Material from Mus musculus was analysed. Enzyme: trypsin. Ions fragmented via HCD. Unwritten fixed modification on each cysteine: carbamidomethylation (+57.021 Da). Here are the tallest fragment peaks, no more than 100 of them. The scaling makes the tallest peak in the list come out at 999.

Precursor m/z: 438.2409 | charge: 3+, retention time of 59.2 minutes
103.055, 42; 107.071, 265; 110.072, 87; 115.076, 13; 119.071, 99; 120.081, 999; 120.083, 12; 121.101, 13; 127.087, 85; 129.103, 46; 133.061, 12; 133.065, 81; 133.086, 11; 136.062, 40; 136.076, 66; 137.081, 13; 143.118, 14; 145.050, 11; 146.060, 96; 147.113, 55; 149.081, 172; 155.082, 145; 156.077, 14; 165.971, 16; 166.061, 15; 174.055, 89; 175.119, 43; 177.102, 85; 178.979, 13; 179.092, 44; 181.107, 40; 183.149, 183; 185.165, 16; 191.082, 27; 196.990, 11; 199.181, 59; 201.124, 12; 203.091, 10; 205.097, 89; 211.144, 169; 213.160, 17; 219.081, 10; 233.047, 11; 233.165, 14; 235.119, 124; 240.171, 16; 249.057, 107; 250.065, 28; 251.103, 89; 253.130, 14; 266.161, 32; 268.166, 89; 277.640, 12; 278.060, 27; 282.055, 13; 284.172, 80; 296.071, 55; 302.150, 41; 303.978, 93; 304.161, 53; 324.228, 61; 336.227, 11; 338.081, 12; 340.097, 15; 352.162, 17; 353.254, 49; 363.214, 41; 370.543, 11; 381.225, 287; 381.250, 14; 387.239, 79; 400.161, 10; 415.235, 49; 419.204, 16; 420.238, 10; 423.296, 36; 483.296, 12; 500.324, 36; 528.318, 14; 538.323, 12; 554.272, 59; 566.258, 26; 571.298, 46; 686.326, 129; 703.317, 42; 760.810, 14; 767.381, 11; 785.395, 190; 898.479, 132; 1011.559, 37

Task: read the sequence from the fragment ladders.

At charge 3+, a precursor m/z of 438.2409 gives a neutral mass of 1311.701 Da.

y ions read from the C-terminal end; the starting point is water plus a proton (19.018):
y1 147.113: +128.095 = K
y2 284.172: +137.059 = H
y3 381.225: +97.053 = P
y4 571.298: +190.073 = W(+3.99)
y5 686.326: +115.028 = D
y6 785.395: +99.069 = V
y7 898.479: +113.084 = L/I
y8 1011.559: +113.080 = L/I
Delta (MH+ - last y): 301.15 = residues left unassigned

b series (read from the N-terminus; start 1.007, a proton):
b2 205.097: +204.090 = possibly F + G
b3 302.150: +97.053 = P
b4 415.235: +113.085 = L/I
b5 528.318: +113.083 = L/I

Combined: [204.090]PLLVDW[Trp->Kynurenin]PHK. These steps give only the mass of each gap. Mass does not tell L from I, so L stands for either.

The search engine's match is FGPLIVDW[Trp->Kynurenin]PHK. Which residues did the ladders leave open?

- FG: calculated 204.090, observed 204.090
Whole peptide: calculated 1311.698 Da, measured 1311.701.

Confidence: strong, 90%
Fragment annotation:
110.072 → Imm-H
120.081 → Imm-F
127.087 → internal GP-CO
129.103 → y1-H2O
147.113 → y1
155.082 → internal GP
177.102 → a2
183.149 → internal PL-CO
185.165 → internal IV-CO
205.097 → b2
211.144 → internal PL
213.160 → internal IV
235.119 → internal PH
266.161 → y2-H2O
268.166 → internal GPL
277.640 → y4-NH3(2+)
284.172 → y2
302.150 → b3
324.228 → internal PLI
363.214 → y3-H2O
381.225 → y3
381.250 → internal GPLI
387.239 → a4
415.235 → b4
423.296 → internal PLIV
500.324 → a5
528.318 → b5
538.323 → internal PLIVD
554.272 → y4-NH3
571.298 → y4
686.326 → y5
767.381 → y6-H2O
785.395 → y6
898.479 → y7
1011.559 → y8